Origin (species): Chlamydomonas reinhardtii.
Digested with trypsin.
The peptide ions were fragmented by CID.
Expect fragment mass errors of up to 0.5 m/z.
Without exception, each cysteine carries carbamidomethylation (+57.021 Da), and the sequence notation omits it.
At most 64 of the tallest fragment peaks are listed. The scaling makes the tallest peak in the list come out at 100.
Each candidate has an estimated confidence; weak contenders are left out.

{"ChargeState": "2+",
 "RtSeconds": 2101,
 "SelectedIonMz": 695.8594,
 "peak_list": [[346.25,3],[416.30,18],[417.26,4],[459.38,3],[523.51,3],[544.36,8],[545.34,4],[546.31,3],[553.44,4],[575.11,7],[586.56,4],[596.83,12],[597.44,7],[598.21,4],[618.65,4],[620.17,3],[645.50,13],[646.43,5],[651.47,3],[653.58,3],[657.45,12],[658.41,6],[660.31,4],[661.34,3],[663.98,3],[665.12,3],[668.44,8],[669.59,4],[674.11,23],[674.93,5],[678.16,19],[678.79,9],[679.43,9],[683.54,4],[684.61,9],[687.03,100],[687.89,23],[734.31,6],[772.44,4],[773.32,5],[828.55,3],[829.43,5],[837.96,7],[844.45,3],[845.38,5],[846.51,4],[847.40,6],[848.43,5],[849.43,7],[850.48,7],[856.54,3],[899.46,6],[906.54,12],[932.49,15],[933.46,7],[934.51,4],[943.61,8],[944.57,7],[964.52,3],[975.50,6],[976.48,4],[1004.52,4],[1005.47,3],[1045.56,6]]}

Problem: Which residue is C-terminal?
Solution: Arginine (R)

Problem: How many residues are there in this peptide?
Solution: 12 residues long.

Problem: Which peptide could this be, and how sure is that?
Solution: TPFICDLKPSGR (prob. 99%)

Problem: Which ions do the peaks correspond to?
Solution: 416.30: y4, 544.36: y5 +K, 657.45: y6 +L, 772.44: y7 +D, 932.49: y8 +C, 1045.56: y9 +I, 596.83: y10^2 +F, 645.50: y11^2 +P, 346.25: b3 +TPF, 459.38: b4 +I, 734.31: b6 +CD, 847.40: b7 +L, 975.50: b8 +K, 829.43: b7-H2O, 687.03: precursor-H2O^2, 417.26: y4 isotope, 545.34: y5 isotope, 658.41: y6 isotope, 933.46: y8 isotope, 976.48: b8 isotope